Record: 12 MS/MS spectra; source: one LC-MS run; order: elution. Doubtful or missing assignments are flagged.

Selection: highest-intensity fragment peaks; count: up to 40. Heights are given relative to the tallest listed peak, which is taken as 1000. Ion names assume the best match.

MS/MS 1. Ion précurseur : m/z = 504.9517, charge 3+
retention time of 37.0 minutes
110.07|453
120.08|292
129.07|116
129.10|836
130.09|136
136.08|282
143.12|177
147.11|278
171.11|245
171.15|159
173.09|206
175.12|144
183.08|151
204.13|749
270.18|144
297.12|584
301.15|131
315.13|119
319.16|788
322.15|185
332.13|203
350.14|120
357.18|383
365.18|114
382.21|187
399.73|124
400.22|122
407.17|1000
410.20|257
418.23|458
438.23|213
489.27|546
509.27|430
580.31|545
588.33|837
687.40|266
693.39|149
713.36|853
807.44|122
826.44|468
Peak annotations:
- b2+, 129.07
- y1-H2O+, 129.10
- y1-NH3+, 130.09
- internal-GL-CO, 143.12
- y1+, 147.11
- internal-GL, 171.11
- y2+, 204.13
- internal-VVA, 270.18
- y3-H2O+, 301.15
- y3+, 319.16
- b7++, 357.18
- y4+, 418.23
- y5+, 489.27
- y6+, 588.33
- y7+, 687.40
- b7+, 713.36
- b8+, 826.44
Call: AGLKNNDLVVAVN[Deamidated]GK
Probability correct: 0.99
Not ruled out: none close
Modified residues: deamidation on N13
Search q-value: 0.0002
Protein match: Na(+)/H(+) exchange regulatory cofactor NHE-RF3 (PDZK1, Q3T0X8)
Observed mass: 1511.833 Da

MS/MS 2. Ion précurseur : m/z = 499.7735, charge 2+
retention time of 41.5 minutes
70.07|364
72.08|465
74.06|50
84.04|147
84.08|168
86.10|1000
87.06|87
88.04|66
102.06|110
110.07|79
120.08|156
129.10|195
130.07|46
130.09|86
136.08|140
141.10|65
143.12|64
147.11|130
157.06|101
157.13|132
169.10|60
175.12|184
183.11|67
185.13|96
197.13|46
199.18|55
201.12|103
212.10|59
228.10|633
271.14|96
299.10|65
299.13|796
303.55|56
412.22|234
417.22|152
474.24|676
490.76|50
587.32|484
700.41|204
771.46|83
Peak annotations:
- immonium Q-NH3, 84.04
- immonium L/I, 86.10
- b1+, 157.06
- internal-AL-CO, 157.13
- y1+, 175.12
- internal-AL, 185.13
- b2+, 228.10
- a3+, 271.14
- b3+, 299.13
- b4+, 412.22
- y4+, 417.22
- y5+, 474.24
- p-H2O++, 490.76
- y6+, 587.32
- y7+, 700.41
Call: [Formyl]-QAALLGGGQR
Probability correct: 0.90
Not ruled out: none close
Modified residues: formylation on the N-terminus
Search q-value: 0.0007
Protein match: Propionyl-CoA carboxylase beta chain, mitochondrial (PCCB, Q2TBR0)
Observed mass: 997.532 Da

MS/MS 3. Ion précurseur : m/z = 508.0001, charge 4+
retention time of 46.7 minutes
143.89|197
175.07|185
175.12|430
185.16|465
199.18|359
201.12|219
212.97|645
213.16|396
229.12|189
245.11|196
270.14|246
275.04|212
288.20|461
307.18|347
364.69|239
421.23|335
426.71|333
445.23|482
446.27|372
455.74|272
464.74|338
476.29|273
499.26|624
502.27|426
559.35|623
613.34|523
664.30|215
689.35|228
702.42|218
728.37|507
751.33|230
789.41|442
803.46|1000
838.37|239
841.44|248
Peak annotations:
- y1+, 175.12
- y2+, 288.20
- b7++, 426.71
- b4+, 445.23
- y5+, 664.30
- b6+, 689.35
- y6+, 751.33
- y7+, 838.37
Call: HHGIPFYVAAPSSSC[Propionamide]DLR as its M+1 isotope
Probability correct: 0.90
Not ruled out: none close
Modified residues: propionamide on C15
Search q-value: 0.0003
Protein match: Methylthioribose-1-phosphate isomerase (MRI1, Q2NL31)
Observed mass: 2027.971 Da (M+1 peak)

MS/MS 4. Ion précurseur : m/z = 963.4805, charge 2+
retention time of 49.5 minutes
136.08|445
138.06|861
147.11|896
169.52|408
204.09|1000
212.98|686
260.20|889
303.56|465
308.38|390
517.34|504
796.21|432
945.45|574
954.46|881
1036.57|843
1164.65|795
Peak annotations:
- immonium Y, 136.08
- y1+, 147.11
- y2+, 260.20
- y5+, 517.34
- p-NH3++, 954.46
- y10+, 1036.57
- y11+, 1164.65
Call: GSTQEEEKGAEYVASVLK as its M+1 isotope
Probability correct: 0.90
Not ruled out: none close
Modified residues: none
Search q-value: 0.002
Protein match: Scinderin (SCIN, Q28046)
Observed mass: 1924.946 Da (M+1 peak)

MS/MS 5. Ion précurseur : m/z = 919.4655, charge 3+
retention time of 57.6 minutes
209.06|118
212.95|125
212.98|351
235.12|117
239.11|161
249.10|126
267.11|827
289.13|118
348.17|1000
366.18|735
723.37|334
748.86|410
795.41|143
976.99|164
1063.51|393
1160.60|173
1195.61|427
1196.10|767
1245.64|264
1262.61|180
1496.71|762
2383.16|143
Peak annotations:
- internal-PH, 235.12
- a2+, 239.11
- b2-H2O+, 249.10
- b2+, 267.11
- b3-H2O+, 348.17
- b3+, 366.18
- y7+, 723.37
- y14++, 748.86
- y10+, 1063.51
- b10+, 1160.60
- y22++, 1195.61
- y22++ isotope, 1196.10
- y12+, 1262.61
- y14+, 1496.71
Call: HEVPDILEVQVPHAQPQDAGVYSAR as its M+1 isotope
Probability correct: 0.90
Not ruled out: none close
Modified residues: none
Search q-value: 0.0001
Protein match: Angiopoietin-1 receptor (TEK, Q06807)
Observed mass: 2755.375 Da (M+1 peak)

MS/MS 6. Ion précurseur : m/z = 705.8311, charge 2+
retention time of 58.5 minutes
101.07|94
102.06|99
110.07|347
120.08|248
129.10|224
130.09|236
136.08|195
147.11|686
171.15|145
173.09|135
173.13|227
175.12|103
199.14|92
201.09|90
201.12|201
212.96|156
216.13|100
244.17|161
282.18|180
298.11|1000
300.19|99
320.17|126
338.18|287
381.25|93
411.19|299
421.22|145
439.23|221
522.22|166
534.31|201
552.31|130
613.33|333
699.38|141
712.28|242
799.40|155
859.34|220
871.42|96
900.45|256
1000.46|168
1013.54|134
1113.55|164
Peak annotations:
- immonium E, 102.06
- immonium H, 110.07
- immonium F, 120.08
- y1-H2O+, 129.10
- y1-NH3+, 130.09
- y1+, 147.11
- a2+, 173.13
- b2+, 201.12
- y2+, 298.11
- b3-H2O+, 320.17
- b3+, 338.18
- y3+, 411.19
- b4-H2O+, 421.22
- b4+, 439.23
- y4-H2O+, 522.22
- b5-H2O+, 534.31
- b5+, 552.31
- b6+, 699.38
- y6+, 712.28
- y7+, 859.34
- b8+, 871.42
- b9+, 1000.46
- b10+, 1113.55
Call: SLHTLFGDELC[Trioxidation]K
Probability correct: 0.90
Not ruled out: none close
Modified residues: trioxidation on C11
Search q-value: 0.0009
Protein match: Albumin (ALB, P02769)
Observed mass: 1409.648 Da

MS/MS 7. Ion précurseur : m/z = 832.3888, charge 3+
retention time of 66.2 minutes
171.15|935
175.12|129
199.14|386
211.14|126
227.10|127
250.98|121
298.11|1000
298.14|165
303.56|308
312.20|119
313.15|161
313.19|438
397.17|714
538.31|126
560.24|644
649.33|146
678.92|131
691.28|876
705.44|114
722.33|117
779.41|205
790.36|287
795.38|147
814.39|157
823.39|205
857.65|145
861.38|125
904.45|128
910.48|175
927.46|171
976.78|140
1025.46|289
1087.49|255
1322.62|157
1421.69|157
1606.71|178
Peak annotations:
- a2+, 171.15
- b2+, 199.14
- internal-PI, 211.14
- internal-PE, 227.10
- y2+, 298.11
- internal-PEA, 298.14
- b3+, 313.19
- y3+, 397.17
- y4+, 560.24
- y5+, 691.28
- y6+, 790.36
- y7+, 861.38
- y9+, 1087.49
Call: VVNAPIFHVNSDDPEAVMYVC[Trioxidation]K
Probability correct: 0.40
Not ruled out: none close
Observed mass: 2494.145 Da

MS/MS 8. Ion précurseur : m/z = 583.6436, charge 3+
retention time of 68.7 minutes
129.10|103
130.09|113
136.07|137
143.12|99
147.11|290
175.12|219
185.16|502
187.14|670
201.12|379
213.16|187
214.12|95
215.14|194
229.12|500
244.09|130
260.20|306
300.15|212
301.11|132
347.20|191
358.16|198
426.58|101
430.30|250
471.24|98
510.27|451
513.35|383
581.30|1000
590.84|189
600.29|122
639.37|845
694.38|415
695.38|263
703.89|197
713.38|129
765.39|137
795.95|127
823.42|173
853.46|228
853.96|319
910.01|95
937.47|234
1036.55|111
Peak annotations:
- immonium Y, 136.07
- y1+, 175.12
- a2+, 185.16
- b2+, 213.16
- internal-GN[Deamidated]Q, 301.11
- y3+, 347.20
- y4+, 510.27
- y5+, 581.30
- b6+, 600.29
- y6+, 694.38
- b7-H2O+, 695.38
- b7+, 713.38
- y7+, 823.42
- y8+, 937.47
- y9+, 1036.55
Call: VIGN[Deamidated]QSLVNELAYTAR
Probability correct: 0.65
Not ruled out: VIGNQ[Deamidated]SLVNELAYTAR 0.30
Observed mass: 1747.909 Da

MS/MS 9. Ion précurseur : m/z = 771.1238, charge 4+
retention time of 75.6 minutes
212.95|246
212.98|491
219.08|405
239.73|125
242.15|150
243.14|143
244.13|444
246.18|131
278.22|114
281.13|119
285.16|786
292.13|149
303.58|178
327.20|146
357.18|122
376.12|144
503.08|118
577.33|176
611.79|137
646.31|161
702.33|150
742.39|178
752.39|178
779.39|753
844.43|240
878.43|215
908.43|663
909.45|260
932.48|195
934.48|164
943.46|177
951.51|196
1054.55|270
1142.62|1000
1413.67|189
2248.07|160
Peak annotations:
- a2+, 219.08
- y2+, 246.18
- internal-PTK, 327.20
- b3+, 376.12
- y5+, 577.33
- y7+, 779.39
- y8-CH4SO+, 844.43
- b16++, 878.43
- y8+, 908.43
- b13+, 1413.67
Call: DMESPTKPDEALVKDVESSIESDM[Oxidation]ALVK as its M+2 isotope
Probability correct: 0.90
Not ruled out: none close
Modified residues: oxidation on M24
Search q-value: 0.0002
Protein match: Microtubule-associated protein 4 (MAP4, P36225)
Observed mass: 3080.466 Da (M+2 peak)

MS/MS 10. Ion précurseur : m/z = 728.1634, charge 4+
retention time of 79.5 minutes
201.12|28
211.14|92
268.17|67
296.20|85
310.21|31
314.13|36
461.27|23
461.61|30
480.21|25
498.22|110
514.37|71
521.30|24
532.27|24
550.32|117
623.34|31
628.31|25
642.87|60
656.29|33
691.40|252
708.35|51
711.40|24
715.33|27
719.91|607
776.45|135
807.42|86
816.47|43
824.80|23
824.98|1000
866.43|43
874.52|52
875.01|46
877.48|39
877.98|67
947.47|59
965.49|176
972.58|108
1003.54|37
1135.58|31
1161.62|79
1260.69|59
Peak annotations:
- internal-PI, 211.14
- internal-PIG, 268.17
- internal-VPV, 296.20
- internal-PIV, 310.21
- internal-PTD, 314.13
- y12+++, 461.27
- y12+++ isotope, 461.61
- internal-PSPTD, 498.22
- y4+, 514.37
- y15+++, 550.32
- internal-PTDPIV, 623.34
- y11++, 642.87
- b7+, 656.29
- y12++, 691.40
- y13-NH3++, 711.40
- y13++, 719.91
- y14++, 776.45
- y15-NH3++, 816.47
- y15++, 824.98
- b9+, 866.43
- y16++, 874.52
- b10-H2O+, 947.47
- b10+, 965.49
- y18++, 972.58
- b12+, 1161.62
- b13+, 1260.69
Call: ASPSPTDPIVPVVPIGPPPTGFRDILLR as its M+1 isotope
Probability correct: 0.90
Not ruled out: none close
Modified residues: none
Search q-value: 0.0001
Protein match: Pyruvate carboxylase, mitochondrial (PC, Q29RK2)
Observed mass: 2908.624 Da (M+1 peak)

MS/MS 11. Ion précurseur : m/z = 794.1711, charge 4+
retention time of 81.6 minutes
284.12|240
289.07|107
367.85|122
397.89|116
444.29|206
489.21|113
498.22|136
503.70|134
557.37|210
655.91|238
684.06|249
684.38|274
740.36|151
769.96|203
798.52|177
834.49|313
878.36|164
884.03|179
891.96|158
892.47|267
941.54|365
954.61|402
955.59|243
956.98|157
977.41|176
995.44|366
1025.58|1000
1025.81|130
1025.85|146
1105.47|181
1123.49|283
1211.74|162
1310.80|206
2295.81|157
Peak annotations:
- internal-PAD, 284.12
- y4+, 444.29
- b10-H2O++, 489.21
- b10++, 498.22
- y5+, 557.37
- y12++, 655.91
- y19+++, 684.06
- b21+++, 740.36
- y14++, 769.96
- y7+, 798.52
- y15++, 834.49
- b9-H2O+, 878.36
- y16++, 884.03
- y17++, 941.54
- y9+, 954.61
- b10+, 995.44
- y19++, 1025.58
- b11-H2O+, 1105.47
- b11+, 1123.49
- y11+, 1211.74
- y12+, 1310.80
Call: ETGTEHSPGVQPADVEEVVEKGVQILVIGR as its M+1 isotope
Probability correct: 0.90
Not ruled out: none close
Modified residues: none
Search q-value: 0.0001
Protein match: Mth938 domain-containing protein (AAMDC, Q32PA8)
Observed mass: 3172.655 Da (M+1 peak)

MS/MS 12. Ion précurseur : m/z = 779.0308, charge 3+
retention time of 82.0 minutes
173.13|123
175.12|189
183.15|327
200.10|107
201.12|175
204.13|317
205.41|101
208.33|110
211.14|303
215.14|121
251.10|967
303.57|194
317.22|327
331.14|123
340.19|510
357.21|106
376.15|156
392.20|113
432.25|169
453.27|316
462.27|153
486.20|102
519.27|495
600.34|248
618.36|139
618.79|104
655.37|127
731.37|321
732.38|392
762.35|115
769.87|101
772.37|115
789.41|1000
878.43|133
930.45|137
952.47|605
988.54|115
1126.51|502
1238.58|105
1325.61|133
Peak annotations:
- internal-PL-CO, 183.15
- internal-AQ, 200.10
- y2+, 204.13
- internal-PL, 211.14
- a2+, 251.10
- y3+, 317.22
- internal-MAQ, 331.14
- internal-PLE, 340.19
- b3+, 376.15
- internal-LFM, 392.20
- y4+, 432.25
- internal-PLEL, 453.27
- y5+, 519.27
- y6-H2O+, 600.34
- y11-H2O++, 618.79
- b6+, 731.37
- y7+, 732.38
- y8-NH3+, 772.37
- y8+, 789.41
- b7+, 878.43
- y9+, 952.47
- y10+, 1126.51
- y12+, 1325.61
Call: DYPLELFMAQC[Propionamide]YGNVSDLGK as its M+1 isotope
Probability correct: 0.99
Not ruled out: none close
Modified residues: propionamide on C11
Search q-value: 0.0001
Protein match: 2-oxoisovalerate dehydrogenase subunit alpha, mitochondrial (BCKDHA, P11178)
Observed mass: 2334.071 Da (M+1 peak)

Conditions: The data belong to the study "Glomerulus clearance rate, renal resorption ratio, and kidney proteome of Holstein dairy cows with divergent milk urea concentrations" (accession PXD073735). The sample was prepared from Bos taurus. The digesting enzyme was trypsin. For these measurements the instrument was Q Exactive HF.